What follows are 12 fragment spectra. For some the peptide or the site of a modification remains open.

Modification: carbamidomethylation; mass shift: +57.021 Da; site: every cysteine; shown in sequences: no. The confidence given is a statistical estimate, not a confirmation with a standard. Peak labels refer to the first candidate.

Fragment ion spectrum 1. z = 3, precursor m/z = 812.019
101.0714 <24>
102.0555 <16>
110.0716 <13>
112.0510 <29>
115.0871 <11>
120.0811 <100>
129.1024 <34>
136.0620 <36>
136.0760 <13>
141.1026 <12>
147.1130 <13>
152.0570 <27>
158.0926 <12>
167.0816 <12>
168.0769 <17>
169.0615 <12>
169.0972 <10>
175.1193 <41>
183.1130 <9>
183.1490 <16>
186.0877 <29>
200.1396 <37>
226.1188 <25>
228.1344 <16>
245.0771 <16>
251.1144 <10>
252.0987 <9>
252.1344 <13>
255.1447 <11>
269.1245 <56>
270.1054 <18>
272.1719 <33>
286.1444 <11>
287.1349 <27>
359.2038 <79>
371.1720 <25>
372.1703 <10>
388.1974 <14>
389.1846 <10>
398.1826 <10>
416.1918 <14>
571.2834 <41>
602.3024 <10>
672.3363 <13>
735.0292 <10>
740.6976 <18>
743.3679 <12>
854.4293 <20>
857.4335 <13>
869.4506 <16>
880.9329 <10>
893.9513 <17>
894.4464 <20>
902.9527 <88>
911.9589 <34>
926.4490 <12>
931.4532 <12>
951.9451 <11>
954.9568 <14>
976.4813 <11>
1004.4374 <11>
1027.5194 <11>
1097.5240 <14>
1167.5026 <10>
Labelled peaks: 120.0811 imm F, 359.2038 y3, 269.1245 b3-H2O, 175.1193 y1, 571.2834 y5, 200.1396 int(NL-CO), 272.1719 y2, 186.0877 b2, 287.1349 b3, 101.0714 a1, 270.1054 b3-NH3, 168.0769 b2-H2O, 228.1344 int(NL), 1097.5240 y11-H3PO4, 416.1918 b4-H2O, 672.3363 y6, 158.0926 a2, 743.3679 y7, 169.0615 b2-NH3, 931.4532 y9, 951.9451 y18-H3PO4(2+), 255.1447 y2-NH3, 286.1444 y5(2+)
Ranked matches:
- QGTFPGNLSRT[Phospho]PS[Phospho]STATPDSPR: 50%
- QGTFPGNLS[Phospho]RTPS[Phospho]STATPDSPR: 15%
- QGTFPGNLSRT[Phospho]PSST[Phospho]ATPDSPR: 5%
- QGTFPGNLSRT[Phospho]PSS[Phospho]TATPDSPR: 5%
The doubt is over which residue is modified.
Neutral mass: 2433.035 Da

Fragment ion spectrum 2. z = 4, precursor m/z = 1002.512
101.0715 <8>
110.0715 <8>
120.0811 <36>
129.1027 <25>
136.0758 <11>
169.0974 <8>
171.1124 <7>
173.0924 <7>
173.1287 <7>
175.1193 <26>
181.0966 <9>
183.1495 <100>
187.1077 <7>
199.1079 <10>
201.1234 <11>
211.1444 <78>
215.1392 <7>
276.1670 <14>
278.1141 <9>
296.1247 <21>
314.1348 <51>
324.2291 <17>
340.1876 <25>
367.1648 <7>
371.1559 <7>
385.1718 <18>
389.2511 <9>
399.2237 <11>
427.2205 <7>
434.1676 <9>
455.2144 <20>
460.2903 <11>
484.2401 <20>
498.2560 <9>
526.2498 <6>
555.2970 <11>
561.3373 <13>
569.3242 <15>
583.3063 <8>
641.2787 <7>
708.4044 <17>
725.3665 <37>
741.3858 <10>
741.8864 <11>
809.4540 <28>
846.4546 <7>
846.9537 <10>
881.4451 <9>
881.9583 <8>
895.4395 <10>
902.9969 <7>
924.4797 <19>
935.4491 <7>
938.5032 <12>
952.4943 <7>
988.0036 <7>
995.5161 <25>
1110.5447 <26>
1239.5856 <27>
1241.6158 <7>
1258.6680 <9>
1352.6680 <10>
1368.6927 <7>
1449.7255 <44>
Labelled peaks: -
Ranked matches: no peptide assigned
Neutral mass: 4006.019 Da

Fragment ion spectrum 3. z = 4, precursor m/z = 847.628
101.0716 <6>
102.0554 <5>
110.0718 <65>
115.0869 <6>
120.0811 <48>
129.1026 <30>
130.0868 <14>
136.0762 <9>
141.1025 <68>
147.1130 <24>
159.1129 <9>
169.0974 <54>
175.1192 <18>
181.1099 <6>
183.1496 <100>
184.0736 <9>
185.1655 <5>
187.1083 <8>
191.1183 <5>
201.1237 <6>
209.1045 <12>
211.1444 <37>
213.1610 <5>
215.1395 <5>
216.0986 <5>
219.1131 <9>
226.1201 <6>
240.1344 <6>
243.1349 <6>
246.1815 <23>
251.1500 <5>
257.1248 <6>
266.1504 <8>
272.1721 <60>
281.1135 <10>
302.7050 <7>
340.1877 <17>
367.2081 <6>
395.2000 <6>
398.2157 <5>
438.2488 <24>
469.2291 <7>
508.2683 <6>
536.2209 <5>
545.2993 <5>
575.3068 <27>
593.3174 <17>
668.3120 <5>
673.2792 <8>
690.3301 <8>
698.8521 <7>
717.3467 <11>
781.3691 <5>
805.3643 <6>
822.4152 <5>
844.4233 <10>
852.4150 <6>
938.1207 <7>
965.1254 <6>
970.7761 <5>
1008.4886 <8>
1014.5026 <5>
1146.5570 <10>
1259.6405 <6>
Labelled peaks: -
Ranked matches: unidentified
Neutral mass: 3386.483 Da

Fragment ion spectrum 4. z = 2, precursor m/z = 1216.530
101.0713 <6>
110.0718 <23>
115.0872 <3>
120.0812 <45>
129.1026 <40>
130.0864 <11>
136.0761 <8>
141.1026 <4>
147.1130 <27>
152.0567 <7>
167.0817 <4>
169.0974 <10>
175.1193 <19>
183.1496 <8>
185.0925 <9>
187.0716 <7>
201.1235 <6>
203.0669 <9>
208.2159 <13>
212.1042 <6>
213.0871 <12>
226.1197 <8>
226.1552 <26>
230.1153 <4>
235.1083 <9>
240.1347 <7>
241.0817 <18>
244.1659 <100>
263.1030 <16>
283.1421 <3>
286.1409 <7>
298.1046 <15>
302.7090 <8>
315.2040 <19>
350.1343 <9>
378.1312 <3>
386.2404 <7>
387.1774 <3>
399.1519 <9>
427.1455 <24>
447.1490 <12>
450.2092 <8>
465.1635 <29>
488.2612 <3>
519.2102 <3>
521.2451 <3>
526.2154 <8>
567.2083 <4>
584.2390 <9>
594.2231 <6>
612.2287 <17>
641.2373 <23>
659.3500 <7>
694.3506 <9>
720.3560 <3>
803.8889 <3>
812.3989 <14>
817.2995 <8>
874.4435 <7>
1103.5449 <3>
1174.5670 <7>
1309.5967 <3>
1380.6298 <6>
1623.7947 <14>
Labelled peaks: 244.1659 y2, 120.0812 imm F, 129.1026 y1-H2O, 465.1635 b4, 147.1130 y1, 226.1552 y2-H2O, 110.0718 imm H, 315.2040 y3, 612.2287 b5, 263.1030 int(DF), 812.3989 y16-H3PO4(2+), 1623.7947 y16-H3PO4, 447.1490 b4-H2O, 130.0864 y1-NH3, 169.0974 int(AP), 584.2390 a5, 203.0669 b2, 350.1343 b3, 185.0925 int(PS), 235.1083 int(DF-CO), 450.2092 int(PSHQ), 240.1347 int(AAP), 874.4435 y9-H3PO4, 386.2404 y4, 659.3500 y7-H3PO4, 594.2231 b5-H2O, 212.1042 int(TQ-H2O), 101.0713 imm Q, 141.1026 int(AP-CO), 230.1153 int(TQ), 167.0817 int(PS-H2O), 521.2451 int(PSHQA), 1103.5449 y11-H3PO4, 378.1312 int(DFD), 720.3560 y14-H3PO4(2+)
Ranked matches:
- SDFDFVPSHQATQSQGS[Phospho]FAAPK: 75%
- SDFDFVPSHQATQS[Phospho]QGSFAAPK: 20%
The doubt is over which residue is modified.
Neutral mass: 2431.045 Da

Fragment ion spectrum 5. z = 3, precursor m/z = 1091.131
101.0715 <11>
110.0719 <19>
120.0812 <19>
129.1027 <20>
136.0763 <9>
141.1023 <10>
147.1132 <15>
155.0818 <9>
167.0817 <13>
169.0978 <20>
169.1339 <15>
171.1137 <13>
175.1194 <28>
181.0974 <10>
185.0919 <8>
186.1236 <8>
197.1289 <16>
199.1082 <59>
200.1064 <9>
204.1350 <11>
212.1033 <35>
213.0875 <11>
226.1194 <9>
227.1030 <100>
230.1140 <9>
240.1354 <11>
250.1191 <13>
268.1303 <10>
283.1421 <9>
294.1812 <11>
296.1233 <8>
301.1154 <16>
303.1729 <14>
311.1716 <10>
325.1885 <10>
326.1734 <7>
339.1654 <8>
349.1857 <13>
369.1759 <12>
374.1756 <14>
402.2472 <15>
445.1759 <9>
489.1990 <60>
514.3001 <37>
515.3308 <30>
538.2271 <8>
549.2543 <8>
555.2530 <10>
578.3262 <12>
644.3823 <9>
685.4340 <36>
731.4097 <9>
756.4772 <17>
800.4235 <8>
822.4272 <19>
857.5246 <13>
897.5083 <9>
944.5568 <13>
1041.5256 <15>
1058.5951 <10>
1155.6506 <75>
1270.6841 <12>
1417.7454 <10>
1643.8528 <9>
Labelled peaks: -
Ranked matches: none found
Neutral mass: 3270.371 Da

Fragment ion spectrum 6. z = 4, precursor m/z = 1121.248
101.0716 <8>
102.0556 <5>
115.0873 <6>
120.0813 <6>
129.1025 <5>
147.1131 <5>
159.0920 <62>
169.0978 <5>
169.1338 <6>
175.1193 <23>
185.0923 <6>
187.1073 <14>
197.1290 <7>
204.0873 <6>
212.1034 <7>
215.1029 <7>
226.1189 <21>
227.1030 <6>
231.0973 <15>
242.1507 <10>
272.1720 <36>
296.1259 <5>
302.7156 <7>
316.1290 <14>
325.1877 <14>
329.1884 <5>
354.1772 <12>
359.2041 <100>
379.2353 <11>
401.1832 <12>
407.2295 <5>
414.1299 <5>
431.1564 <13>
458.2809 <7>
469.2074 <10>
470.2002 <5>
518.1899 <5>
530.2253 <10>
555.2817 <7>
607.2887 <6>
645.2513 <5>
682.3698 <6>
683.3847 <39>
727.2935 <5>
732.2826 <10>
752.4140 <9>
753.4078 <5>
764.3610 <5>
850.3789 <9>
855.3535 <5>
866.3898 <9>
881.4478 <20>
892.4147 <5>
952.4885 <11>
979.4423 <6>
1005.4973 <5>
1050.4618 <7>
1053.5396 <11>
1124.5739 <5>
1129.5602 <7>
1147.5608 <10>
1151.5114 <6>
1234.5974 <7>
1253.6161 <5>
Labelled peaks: -
Ranked matches: none found
Neutral mass: 4480.963 Da

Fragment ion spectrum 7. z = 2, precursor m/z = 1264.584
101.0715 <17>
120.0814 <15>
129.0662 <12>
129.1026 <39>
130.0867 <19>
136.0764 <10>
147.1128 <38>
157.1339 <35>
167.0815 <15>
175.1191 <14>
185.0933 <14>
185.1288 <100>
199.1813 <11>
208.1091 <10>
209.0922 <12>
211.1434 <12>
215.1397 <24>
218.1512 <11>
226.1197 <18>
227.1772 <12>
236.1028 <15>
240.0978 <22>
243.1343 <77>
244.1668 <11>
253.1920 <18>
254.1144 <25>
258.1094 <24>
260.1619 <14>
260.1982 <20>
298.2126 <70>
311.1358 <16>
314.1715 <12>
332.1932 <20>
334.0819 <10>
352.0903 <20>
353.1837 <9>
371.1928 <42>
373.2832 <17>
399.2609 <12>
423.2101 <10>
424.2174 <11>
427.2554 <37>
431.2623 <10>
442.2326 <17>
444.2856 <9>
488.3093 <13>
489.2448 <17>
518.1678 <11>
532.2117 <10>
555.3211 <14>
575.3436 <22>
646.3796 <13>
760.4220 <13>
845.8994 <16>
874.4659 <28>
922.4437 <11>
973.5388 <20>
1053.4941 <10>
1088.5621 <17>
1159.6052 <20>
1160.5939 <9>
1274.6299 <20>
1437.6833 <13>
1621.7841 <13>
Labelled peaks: -
Ranked matches: not identified
Neutral mass: 2527.153 Da

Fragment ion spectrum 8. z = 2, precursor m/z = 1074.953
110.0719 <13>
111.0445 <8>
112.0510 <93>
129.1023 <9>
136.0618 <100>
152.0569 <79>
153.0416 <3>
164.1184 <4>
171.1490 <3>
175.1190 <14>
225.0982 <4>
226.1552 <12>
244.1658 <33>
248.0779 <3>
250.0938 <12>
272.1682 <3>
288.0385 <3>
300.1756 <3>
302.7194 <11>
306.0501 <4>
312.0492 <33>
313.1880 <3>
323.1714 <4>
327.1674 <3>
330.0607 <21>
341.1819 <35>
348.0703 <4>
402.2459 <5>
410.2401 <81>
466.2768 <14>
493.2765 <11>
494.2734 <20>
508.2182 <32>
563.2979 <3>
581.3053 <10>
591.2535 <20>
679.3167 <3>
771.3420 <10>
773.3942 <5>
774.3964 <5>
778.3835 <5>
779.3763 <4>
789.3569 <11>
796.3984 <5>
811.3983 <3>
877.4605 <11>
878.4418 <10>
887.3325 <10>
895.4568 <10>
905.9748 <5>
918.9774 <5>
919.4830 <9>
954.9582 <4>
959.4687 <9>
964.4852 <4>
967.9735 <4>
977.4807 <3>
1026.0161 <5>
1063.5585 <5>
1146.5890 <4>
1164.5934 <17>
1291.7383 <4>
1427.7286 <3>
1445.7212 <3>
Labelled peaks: 410.2401 y4-H3PO4, 244.1658 y2, 508.2182 y4, 591.2535 y5-H3PO4, 494.2734 b5, 1164.5934 b12-H3PO4, 466.2768 a5, 110.0719 imm H, 226.1552 y2-H2O, 789.3569 y7-H3PO4, 877.4605 b9-H2O, 895.4568 b9, 887.3325 y7, 581.3053 b6, 878.4418 b9-NH3, 129.1023 y1-H2O, 778.3835 b8-H2O, 796.3984 b8, 1063.5585 b11-H3PO4, 964.4852 b10-H3PO4, 779.3763 b8-NH3, 171.1490 a2, 563.2979 b6-H2O, 313.1880 y3-H3PO4
Ranked matches:
- VVTGHSNTVS[Phospho]VTPTT[Phospho]PS[Phospho]PK: 65%
- VVTGHSNTVSVT[Phospho]PTT[Phospho]PS[Phospho]PK: 35%
The doubt is over which residue is modified.
Neutral mass: 2147.891 Da

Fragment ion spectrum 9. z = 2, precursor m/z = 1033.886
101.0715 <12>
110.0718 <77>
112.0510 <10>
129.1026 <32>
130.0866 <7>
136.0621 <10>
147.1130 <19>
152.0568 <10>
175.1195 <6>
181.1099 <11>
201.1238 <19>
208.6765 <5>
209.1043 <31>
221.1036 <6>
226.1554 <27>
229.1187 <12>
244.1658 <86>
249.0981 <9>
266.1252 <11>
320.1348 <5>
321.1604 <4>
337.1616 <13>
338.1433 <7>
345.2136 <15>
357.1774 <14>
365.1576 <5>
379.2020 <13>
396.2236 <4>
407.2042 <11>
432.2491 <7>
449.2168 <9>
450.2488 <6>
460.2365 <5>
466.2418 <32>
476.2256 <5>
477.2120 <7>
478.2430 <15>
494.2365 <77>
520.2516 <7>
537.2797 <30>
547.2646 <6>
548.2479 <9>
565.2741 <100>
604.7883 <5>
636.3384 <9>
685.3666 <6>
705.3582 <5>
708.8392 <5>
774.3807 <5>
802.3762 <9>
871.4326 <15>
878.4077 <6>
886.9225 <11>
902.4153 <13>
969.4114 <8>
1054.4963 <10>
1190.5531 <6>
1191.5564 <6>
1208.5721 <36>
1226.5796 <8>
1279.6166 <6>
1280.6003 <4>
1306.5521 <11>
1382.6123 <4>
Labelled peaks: 565.2741 b5, 244.1658 y2, 494.2365 b4, 110.0718 imm H, 466.2418 a4, 129.1026 y1-H2O, 209.1043 int(HA), 537.2797 a5, 226.1554 y2-H2O, 147.1130 y1, 201.1238 a2, 345.2136 y3, 357.1774 b3, 337.1616 int(QHA), 902.4153 b9-H3PO4, 101.0715 imm Q, 229.1187 b2, 266.1252 int(QH), 181.1099 int(HA-CO), 548.2479 b5-NH3, 636.3384 y6, 969.4114 y9-H3PO4, 432.2491 y4, 477.2120 b4-NH3, 130.0866 y1-NH3, 547.2646 b5-H2O, 450.2488 int(IQHA), 705.3582 y7-H3PO4, 476.2256 b4-H2O
Ranked matches:
- DIQHAPGS[Phospho]NPS[Phospho]S[Phospho]GFSTPK: 95%
Formula: C78H122N23O37P3 | Bonds covered: 9 of 17 | Neutral mass: 2065.757 Da | Order not shown by the fragments: D1-I2, P6-S12, G13-F14

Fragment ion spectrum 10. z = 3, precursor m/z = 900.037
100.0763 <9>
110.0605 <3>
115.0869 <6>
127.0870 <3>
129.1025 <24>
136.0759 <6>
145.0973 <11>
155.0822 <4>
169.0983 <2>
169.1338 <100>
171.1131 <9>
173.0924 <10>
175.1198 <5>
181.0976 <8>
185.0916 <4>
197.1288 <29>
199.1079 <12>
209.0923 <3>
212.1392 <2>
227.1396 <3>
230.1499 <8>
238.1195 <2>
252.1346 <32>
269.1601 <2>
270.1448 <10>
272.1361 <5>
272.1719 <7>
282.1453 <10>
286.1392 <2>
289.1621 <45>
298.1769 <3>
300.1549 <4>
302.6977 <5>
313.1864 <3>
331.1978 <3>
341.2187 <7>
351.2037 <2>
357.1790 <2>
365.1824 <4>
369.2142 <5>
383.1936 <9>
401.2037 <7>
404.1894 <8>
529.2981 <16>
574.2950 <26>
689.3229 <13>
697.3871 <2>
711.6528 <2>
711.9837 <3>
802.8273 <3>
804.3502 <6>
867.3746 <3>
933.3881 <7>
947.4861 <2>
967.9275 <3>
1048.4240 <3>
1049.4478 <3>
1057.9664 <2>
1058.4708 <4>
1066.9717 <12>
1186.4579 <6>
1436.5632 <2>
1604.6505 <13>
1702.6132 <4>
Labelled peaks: -
Ranked matches: no confident match
Neutral mass: 2697.089 Da

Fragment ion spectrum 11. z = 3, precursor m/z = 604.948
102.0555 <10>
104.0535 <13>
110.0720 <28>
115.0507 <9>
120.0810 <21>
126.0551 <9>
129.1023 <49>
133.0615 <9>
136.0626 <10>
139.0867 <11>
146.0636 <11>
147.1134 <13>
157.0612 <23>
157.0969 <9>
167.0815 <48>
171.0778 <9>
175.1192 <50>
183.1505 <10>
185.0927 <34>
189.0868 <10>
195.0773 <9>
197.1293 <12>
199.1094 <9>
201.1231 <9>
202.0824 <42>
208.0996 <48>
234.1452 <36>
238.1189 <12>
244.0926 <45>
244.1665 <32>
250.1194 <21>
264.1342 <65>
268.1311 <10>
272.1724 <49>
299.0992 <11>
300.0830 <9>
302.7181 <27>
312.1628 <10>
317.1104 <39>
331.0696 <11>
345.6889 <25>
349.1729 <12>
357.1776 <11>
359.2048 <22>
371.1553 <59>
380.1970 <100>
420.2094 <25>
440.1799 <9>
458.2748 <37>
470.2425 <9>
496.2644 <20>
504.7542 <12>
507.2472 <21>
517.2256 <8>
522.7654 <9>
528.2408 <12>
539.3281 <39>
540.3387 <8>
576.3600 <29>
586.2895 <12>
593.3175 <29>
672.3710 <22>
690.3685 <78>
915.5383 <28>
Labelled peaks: 380.1970 y7-H3PO4(2+), 690.3685 y6, 175.1192 y1, 272.1724 y2, 202.0824 b2, 317.1104 b3, 593.3175 y5, 110.0720 imm H, 345.6889 y6(2+), 359.2048 y3, 496.2644 y4, 528.2408 y9(2+), 299.0992 b3-H2O, 357.1776 int(DQL), 300.0830 b3-NH3, 522.7654 y10-H3PO4(2+)
Ranked matches:
- SNDQLLSPTS[Phospho]PPHSPR: 80%
- SNDQLLS[Phospho]PTSPPHSPR: 10%
The doubt is over which residue is modified.
Neutral mass: 1811.822 Da

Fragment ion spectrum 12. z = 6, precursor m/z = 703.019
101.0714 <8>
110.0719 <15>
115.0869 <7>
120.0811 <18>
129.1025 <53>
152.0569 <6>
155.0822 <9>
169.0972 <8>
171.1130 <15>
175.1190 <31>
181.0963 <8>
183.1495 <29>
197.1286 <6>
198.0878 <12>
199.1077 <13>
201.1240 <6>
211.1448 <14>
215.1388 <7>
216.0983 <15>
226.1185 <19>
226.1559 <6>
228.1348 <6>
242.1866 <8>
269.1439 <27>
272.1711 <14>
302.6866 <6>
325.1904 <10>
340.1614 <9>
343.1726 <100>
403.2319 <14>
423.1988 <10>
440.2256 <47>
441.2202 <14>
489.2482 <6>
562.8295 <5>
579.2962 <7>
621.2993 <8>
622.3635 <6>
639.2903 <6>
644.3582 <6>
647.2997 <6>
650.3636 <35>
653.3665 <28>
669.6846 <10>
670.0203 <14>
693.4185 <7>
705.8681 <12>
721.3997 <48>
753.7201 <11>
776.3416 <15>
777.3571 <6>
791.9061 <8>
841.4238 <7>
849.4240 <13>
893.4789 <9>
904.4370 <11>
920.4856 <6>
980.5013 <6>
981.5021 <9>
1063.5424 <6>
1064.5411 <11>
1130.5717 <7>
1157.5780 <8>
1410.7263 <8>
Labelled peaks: -
Ranked matches: unidentified
Neutral mass: 4212.070 Da

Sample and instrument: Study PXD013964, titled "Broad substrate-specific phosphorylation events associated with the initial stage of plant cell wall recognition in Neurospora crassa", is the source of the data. The sample was obtained from Neurospora crassa. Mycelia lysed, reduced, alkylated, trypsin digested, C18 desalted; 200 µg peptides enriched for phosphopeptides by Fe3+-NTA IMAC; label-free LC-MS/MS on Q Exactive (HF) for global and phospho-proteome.